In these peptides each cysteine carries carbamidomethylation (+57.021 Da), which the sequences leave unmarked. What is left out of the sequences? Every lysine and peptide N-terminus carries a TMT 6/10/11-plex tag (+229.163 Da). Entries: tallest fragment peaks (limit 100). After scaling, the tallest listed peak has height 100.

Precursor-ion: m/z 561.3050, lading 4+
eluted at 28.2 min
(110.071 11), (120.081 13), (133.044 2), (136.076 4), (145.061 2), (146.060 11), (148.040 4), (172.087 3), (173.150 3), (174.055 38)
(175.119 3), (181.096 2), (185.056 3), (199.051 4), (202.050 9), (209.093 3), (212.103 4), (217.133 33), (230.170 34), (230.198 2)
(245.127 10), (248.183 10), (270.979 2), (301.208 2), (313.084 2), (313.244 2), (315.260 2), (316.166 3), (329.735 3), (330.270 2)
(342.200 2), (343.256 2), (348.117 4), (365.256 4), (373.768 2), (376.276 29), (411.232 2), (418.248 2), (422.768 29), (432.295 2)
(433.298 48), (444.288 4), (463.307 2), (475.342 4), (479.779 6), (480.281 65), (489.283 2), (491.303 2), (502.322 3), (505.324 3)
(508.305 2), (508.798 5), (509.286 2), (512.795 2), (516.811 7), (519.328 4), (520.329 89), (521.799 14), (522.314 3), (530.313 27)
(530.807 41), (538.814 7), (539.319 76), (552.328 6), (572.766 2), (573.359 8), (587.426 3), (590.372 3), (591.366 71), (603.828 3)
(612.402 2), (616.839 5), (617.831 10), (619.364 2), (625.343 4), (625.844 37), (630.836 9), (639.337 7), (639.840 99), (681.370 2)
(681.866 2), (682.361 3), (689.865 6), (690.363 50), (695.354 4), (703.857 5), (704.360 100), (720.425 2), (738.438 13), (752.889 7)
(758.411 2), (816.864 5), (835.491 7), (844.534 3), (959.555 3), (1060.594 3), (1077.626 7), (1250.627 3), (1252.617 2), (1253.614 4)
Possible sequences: {"KAADDTW(+31.99)EPFASGK": "90%"}
Mass error: +1.0 ppm; Matched intensity: 62%; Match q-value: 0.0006; Measured neutral mass: 2241.191 Da
Peaks accounted for:
y1	376.276
y2	433.298
y3	520.329
y4	591.366
y5	738.438
y6	835.491
y6²⁺	418.248
b1	587.426
b2²⁺	329.735
b3²⁺	365.256
b4	844.534
b4²⁺	422.768
b5	959.555
b5²⁺	480.281
b6	1060.594
b6²⁺	530.807
b7²⁺	639.840
b8²⁺	704.360
b9²⁺	752.889
y3-H2O	502.322
y4-H2O	573.359
y5-H2O	720.425
b6-H2O²⁺	521.799
b7-H2O²⁺	630.836
b8-H2O²⁺	695.354
int(SG)	145.061
int(PF-CO)	217.133
int(PF)	245.127
int(PFA)	316.166
int(W(+31.99)E)	348.117
immonium F	120.081
whole tag	230.170

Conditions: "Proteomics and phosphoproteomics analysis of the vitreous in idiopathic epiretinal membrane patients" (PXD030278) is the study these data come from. The sample is from Homo sapiens. Recorded for this sample: material: vitreous humor. Proteolysis was carried out with trypsin. The instrument in this experiment was Orbitrap Exploris 480; ions were fragmented by HCD.